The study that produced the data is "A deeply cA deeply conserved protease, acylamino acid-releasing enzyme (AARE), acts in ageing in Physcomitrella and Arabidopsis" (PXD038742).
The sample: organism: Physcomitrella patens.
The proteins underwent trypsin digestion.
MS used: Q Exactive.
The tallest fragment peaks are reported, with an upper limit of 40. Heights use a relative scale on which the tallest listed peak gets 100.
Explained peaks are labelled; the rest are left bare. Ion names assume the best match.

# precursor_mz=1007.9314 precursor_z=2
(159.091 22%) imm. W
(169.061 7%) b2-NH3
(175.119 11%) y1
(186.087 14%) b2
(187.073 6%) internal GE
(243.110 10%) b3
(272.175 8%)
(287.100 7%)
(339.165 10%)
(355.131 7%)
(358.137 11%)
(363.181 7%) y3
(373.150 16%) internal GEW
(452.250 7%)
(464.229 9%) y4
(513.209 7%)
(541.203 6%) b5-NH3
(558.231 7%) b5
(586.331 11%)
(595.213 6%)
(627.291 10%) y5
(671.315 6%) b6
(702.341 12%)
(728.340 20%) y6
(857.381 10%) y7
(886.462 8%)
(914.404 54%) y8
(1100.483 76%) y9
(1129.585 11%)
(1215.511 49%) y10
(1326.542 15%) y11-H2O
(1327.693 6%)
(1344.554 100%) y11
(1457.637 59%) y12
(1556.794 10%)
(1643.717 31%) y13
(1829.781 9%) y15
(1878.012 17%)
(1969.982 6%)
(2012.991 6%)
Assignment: GQGEWIEDWGETYTGMR, 0.99
Mods: none; Chemical formula: C88H123N23O30S; Bonds covered: 14 of 16; Protein match: Prolyl endopeptidase (LOC112289886, A0A2K1JRJ6); Protein positions: 197-213; Observed mass: 2013.848 Da; Order not fixed by the main ion series: G1-Q2, G15-M16